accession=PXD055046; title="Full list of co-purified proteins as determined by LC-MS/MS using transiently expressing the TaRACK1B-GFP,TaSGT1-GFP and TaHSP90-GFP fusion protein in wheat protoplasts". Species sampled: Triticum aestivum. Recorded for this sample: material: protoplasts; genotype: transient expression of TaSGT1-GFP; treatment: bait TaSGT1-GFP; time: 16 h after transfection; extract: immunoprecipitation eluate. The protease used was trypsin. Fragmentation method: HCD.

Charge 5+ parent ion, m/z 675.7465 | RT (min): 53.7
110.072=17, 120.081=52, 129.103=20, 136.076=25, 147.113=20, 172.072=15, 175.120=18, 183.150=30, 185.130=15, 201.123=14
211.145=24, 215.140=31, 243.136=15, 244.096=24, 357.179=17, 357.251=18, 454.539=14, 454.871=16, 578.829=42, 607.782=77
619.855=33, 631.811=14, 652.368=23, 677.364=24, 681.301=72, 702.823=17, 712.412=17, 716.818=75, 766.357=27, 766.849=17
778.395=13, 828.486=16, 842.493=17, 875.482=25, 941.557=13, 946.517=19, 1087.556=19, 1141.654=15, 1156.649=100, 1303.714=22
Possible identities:
1) GRPSTHAAYGTDM(+15.99)AVLAGDALFPLAYTHVISR - 90%
Precursor error: +2.5 ppm; Matched intensity: 72%; Bonds covered: 11 of 31; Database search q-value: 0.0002
Explained peaks:
110.072=17 H immonium, 120.081=52 F immonium, 129.103=20 ?, 136.076=25 Y immonium, 147.113=20 ?, 172.072=15 ?, 175.120=18 y1+, 183.150=30 PL-CO internal, 185.130=15 LA internal, 201.123=14 IS internal
211.145=24 PL internal, 215.140=31 ?, 243.136=15 ?, 244.096=24 AGD internal, 357.179=17 LAGD internal, 357.251=18 ?, 454.539=14 b13+++, 454.871=16 b13+++ M+1, 578.829=42 y10++, 607.782=77 b12++
619.855=33 ?, 631.811=14 ?, 652.368=23 y11++, 677.364=24 ?, 681.301=72 b13++, 702.823=17 ?, 712.412=17 y6+, 716.818=75 b14++, 766.357=27 b15++, 766.849=17 ?
778.395=13 b8+, 828.486=16 ?, 842.493=17 ?, 875.482=25 y7+, 941.557=13 ?, 946.517=19 y8+, 1087.556=19 ?, 1141.654=15 ?, 1156.649=100 y10+, 1303.714=22 y11+